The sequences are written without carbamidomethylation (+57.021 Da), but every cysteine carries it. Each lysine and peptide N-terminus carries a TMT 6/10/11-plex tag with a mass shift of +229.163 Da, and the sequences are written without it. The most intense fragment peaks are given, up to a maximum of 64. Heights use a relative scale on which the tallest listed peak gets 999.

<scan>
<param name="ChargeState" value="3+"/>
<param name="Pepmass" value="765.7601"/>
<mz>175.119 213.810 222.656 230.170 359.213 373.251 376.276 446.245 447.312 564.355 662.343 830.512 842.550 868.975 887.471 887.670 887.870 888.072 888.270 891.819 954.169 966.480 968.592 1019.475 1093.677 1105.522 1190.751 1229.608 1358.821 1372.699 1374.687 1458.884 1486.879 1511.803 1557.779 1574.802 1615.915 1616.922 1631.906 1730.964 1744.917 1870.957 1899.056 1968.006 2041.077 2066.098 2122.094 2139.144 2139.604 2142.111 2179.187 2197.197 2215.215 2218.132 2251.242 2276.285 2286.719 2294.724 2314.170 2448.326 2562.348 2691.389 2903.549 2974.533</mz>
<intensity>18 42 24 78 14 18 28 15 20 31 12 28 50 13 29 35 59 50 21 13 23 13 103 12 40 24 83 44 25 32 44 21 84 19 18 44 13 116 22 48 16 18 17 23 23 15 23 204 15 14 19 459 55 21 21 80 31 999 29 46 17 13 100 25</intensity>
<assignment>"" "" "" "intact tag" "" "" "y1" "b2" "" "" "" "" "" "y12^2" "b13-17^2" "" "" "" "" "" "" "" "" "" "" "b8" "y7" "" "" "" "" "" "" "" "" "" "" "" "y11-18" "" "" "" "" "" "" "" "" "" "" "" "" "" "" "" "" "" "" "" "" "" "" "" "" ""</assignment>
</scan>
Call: SEISENTDASGKIEK
Est. probability: 0.90
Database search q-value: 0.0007 | Protein: LIM domain and actin-binding protein 1 (LIMA1, Q9UHB6) | Order not shown by the fragments: S1-E2, S4-D8, A9-E14

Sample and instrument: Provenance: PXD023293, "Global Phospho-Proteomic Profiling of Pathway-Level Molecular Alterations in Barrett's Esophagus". The biological source of the sample is Homo sapiens. Sample conditions: material: esophageal biopsy; multiplexed: Barrett's esophagus, paired adjacent normal and non-Barrett's control biopsies. The digestion used trypsin. Note that the instrument was Q Exactive HF-X. Peaks come from MaxQuant's processed lists, in which most multiply charged fragments are given as 1+.